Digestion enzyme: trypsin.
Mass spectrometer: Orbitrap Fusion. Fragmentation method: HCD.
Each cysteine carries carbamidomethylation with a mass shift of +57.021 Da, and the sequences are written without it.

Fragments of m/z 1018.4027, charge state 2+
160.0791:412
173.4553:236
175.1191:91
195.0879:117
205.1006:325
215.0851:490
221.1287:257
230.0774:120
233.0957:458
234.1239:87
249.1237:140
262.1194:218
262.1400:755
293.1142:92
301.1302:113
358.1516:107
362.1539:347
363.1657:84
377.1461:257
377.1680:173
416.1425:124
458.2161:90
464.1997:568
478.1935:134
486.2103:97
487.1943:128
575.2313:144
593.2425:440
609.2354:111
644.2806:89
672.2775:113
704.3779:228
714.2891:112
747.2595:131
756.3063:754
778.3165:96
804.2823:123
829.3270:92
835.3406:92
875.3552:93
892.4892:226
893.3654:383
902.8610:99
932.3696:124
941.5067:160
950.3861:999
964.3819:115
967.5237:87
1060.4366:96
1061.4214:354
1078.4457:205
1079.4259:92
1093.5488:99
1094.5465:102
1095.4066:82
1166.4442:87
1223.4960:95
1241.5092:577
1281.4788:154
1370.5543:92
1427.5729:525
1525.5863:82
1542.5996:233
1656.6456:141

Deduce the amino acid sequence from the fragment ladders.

The precursor at m/z 1018.4027 with charge 2+ has a neutral mass of 2034.791 Da.

The y series is read from the C-terminus and starts from water plus a proton (19.018):
y2 262.1400: +243.1222 = possibly D + K, or R + S (order not shown)
y3 377.1680: +115.0280 = D
y4 464.1997: +87.0317 = S
y5 593.2425: +129.0428 = E
y6 756.3063: +163.0638 = Y
y7 893.3654: +137.0591 = H
y8 950.3861: +57.0207 = G
y9 1078.4457: +128.0596 = Q
y10 1241.5092: +163.0635 = Y
y11 1370.5543: +129.0451 = E
y12 1427.5729: +57.0186 = G
y13 1542.5996: +115.0267 = D
y14 1656.6456: +114.0460 = N
Intact peptide (MH+) less the final y ion: 379.15 = unidentified residues

Reading from the N-terminal end, the b series starts at a proton (1.007):
b2 233.0957: +232.0884 = possibly M + T (order not shown)
b ion 609.2354: +376.1397 = unidentified residues

Given the precursor mass, the b ion at 233.0957 and the y ion at 1656.6456 break bonds that are 147.06 apart: F

Sequence with mass gaps: [232.0884]FNDGEYQGHYESD[243.1222].

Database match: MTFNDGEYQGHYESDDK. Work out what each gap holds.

Gap 232.0884 -> MT (232.088)
Gap 243.1222 -> DK (243.122)
Its calculated mass is 2034.790 Da, and the precursor gives 2034.791.

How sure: 0.99
Peak labels: 262.1400 y2+; 377.1680 y3+; 464.1997 y4+; 593.2425 y5+; 756.3063 y6+; 893.3654 y7+; 950.3861 y8+; 1078.4457 y9+; 1241.5092 y10+; 1370.5543 y11+; 1427.5729 y12+; 714.2891 y12++; 1542.5996 y13+; 1656.6456 y14+; 233.0957 b2+; 609.2354 b5+; 575.2313 y5-H2O+; 875.3552 y7-H2O+; 932.3696 y8-H2O+; 1060.4366 y9-H2O+; 1061.4214 y9-NH3+; 1223.4960 y10-H2O+; 1525.5863 y13-NH3+; 215.0851 b2-H2O+; 362.1539 b3-H2O+; 205.1006 a2+; 195.0879 internal GH; 221.1287 internal TF-CO; 230.0774 internal ND; 234.1239 internal FN-CO; 249.1237 internal TF; 262.1194 internal FN; 293.1142 internal EY; 301.1302 internal HY; 358.1516 internal GHY; 363.1657 internal TFN; 377.1461 internal FND; 416.1425 internal NDGE; 478.1935 internal TFND; 486.2103 internal YQGH; 487.1943 internal GHYE